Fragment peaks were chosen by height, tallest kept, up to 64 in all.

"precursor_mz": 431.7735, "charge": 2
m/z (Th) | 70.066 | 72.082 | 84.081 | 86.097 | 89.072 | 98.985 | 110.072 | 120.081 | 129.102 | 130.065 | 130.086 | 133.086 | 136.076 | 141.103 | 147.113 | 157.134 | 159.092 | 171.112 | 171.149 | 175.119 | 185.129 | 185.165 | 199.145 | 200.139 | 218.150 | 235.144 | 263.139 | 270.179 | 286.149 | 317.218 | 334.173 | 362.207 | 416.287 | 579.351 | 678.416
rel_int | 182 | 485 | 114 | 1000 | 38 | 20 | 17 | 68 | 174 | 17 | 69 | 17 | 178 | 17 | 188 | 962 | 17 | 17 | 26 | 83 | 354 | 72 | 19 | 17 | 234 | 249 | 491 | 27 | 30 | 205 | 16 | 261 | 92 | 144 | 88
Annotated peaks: y1 +K (147.11); y2 +A (218.15); y3 +V (317.22); y4 +V (416.29); y5 +Y (579.35); y6 +V (678.42); b2 +AL (185.13); y1-H2O (129.10); y1-NH3 (130.09); y2-H2O (200.14); a2 (157.13); int VA (171.11); int VV-CO (171.15); int VV (199.15); int VY-CO (235.14); int VY (263.14); int VVA (270.18); int VYV (362.21); imm. V (72.08); imm. K-NH3 (84.08); imm. L/I (86.10); imm. Y (136.08)
Best candidate: ALVYVVAK
Assignment confidence: 99%
Modifications: none
Formula: C42H71N9O10
Theoretical neutral mass: 861.5324 Da
Precursor mass error: +0.1 ppm
Matched intensity: 90%
Bonds covered: 6 of 7
Order taken from the database: A1-L2

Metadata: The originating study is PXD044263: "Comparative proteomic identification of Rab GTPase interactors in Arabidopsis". The sample material stems from Arabidopsis thaliana. Recorded for this sample: strain: Col-0; material: roots; treatment: naphthyl acetic acid; dose: 5 µM; time: 3 days after treatment (17 days growth); medium: 0.3x Murashige and Skoog, 1% sucrose, liquid; extract: anti-GFP co-immunoprecipitation of crosslinked microsomes. Enzyme used for proteolysis: trypsin. Recorded on Q Exactive.